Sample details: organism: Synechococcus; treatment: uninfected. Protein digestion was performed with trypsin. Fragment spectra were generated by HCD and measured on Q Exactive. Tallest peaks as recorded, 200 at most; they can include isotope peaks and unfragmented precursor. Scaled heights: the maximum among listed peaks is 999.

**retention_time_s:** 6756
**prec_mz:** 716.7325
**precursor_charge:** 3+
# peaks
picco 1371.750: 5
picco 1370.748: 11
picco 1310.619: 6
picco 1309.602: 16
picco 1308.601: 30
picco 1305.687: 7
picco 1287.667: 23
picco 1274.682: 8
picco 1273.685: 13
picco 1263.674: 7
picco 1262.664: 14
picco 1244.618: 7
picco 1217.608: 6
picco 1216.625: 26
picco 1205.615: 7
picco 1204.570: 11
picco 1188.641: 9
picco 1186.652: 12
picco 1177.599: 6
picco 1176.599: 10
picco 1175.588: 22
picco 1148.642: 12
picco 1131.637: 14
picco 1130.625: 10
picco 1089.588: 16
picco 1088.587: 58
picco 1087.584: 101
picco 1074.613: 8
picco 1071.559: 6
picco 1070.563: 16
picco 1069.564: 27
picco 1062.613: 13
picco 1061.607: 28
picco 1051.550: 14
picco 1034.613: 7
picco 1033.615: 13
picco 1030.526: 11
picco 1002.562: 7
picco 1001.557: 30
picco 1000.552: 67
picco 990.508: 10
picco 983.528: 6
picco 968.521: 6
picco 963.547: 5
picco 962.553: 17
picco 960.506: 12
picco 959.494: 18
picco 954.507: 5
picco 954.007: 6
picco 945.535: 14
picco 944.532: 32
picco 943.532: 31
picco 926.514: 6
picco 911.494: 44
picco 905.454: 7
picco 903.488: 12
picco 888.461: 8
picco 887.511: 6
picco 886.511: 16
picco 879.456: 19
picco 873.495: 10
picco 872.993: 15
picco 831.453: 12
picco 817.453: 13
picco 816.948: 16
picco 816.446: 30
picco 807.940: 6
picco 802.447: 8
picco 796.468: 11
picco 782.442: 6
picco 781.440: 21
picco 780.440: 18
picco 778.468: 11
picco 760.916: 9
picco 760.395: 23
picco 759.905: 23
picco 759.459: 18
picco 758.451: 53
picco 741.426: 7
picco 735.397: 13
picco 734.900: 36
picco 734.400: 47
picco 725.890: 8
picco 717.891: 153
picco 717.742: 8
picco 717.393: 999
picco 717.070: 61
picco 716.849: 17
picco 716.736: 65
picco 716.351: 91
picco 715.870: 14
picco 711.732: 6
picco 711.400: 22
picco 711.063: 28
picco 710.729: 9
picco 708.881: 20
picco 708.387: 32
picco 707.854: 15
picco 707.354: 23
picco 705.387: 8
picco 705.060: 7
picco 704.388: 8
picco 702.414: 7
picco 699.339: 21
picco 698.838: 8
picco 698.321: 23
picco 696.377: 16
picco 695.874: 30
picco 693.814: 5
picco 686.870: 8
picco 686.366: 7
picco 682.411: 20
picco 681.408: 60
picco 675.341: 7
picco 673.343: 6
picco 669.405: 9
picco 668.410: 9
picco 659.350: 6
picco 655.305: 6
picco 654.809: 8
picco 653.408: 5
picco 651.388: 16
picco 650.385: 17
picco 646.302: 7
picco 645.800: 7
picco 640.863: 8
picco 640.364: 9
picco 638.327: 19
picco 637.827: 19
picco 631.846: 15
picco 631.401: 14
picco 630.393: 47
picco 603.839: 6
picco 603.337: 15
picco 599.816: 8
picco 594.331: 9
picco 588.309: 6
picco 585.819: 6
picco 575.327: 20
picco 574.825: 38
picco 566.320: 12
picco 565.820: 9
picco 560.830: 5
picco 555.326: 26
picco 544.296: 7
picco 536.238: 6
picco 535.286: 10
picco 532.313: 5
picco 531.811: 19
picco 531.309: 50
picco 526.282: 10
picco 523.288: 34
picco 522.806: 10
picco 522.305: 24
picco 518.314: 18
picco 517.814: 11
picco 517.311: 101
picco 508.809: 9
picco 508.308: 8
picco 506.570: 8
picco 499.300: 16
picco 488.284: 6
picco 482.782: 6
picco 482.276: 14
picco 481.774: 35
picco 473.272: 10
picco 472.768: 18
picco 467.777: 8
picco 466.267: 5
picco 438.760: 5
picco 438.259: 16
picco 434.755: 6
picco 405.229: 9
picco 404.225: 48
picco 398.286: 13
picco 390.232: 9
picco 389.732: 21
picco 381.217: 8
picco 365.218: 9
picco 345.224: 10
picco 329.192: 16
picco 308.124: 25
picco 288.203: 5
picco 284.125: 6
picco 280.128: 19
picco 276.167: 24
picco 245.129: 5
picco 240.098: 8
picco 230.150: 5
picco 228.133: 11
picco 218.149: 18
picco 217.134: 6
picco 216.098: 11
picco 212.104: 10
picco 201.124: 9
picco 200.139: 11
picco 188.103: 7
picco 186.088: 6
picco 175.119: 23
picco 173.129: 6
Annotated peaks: 175.119 y1, 276.167 y2, 404.225 y3, 517.311 y4, 630.393 y5, 758.451 y6, 886.511 y7, 943.532 y8, 1000.552 y9, 1087.584 y10, 544.296 y10²⁺, 1186.652 y11, 1273.685 y12, 1370.748 y13, 734.400 y14²⁺, 954.007 y18²⁺, 398.286 b3, 681.408 b6, 389.732 b7²⁺, 438.259 b8²⁺, 481.774 b9²⁺, 1061.607 b10, 531.309 b10²⁺, 1148.642 b11, 574.825 b11²⁺, 603.337 b12²⁺, 631.846 b13²⁺, 695.874 b14²⁺, 759.905 b15²⁺, 816.446 b16²⁺, 872.993 b17²⁺, 499.300 y4-H2O, 741.426 y6-NH3, 434.755 y7-H2O²⁺, 926.514 y8-NH3, 983.528 y9-NH3, 535.286 y10-H2O²⁺, 725.890 y14-NH3²⁺, 381.217 b7-NH3²⁺, 944.532 b9-H2O, 472.768 b9-H2O²⁺, 522.305 b10-H2O²⁺, 1130.625 b11-H2O, 565.820 b11-H2O²⁺, 1188.641 b12-NH3, 594.331 b12-H2O²⁺, 686.870 b14-H2O²⁺, 807.940 b16-NH3²⁺, 653.408 a6, 1033.615 a10, 710.729 p-H2O³⁺, 711.063 p-NH3³⁺, 716.736 p³⁺, 186.088 GQ internal, 284.125 PGE internal, 390.232 b7²⁺ isotope, 405.229 y3 isotope, 438.760 b8²⁺ isotope, 473.272 b9-H2O²⁺ isotope, 482.276 b9²⁺ isotope, 482.782 b9²⁺ 2nd isotope, 518.314 y4 isotope, 522.806 b10-H2O²⁺ isotope, 531.811 b10²⁺ isotope, 532.313 b10²⁺ 2nd isotope, 566.320 b11-H2O²⁺ isotope, 575.327 b11²⁺ isotope, 603.839 b12²⁺ isotope, 631.401 y5 isotope, 682.411 b6 isotope, 696.377 b14²⁺ isotope, 711.400 p-NH3³⁺ isotope, 711.732 p-NH3³⁺ 2nd isotope, 717.070 p³⁺ isotope, 734.900 y14²⁺ isotope, 735.397 y14²⁺ 2nd isotope, 759.459 y6 isotope, 816.948 b16²⁺ isotope, 817.453 b16²⁺ 2nd isotope, 873.495 b17²⁺ isotope, 887.511 y7 isotope, 945.535 b9-H2O isotope, 954.507 y18²⁺ isotope, 1001.557 y9 isotope, 1002.562 y9 2nd isotope, 1034.613 a10 isotope, 1062.613 b10 isotope, 1088.587 y10 isotope, 1089.588 y10 2nd isotope, 1274.682 y12 isotope, 1371.750 y13 isotope
First choice: KLRPGEPPSVSGGQQLLQTR
Confidence: near certain
Runners-up: n/a
Mods: none
Chemical formula: C92H158N30O29
Error: -2.5 ppm
Cleavages seen: 16 of 19
Precursor neutral mass: 2147.176 Da
Order not fixed by the main ion series: K1-L2, P4-E6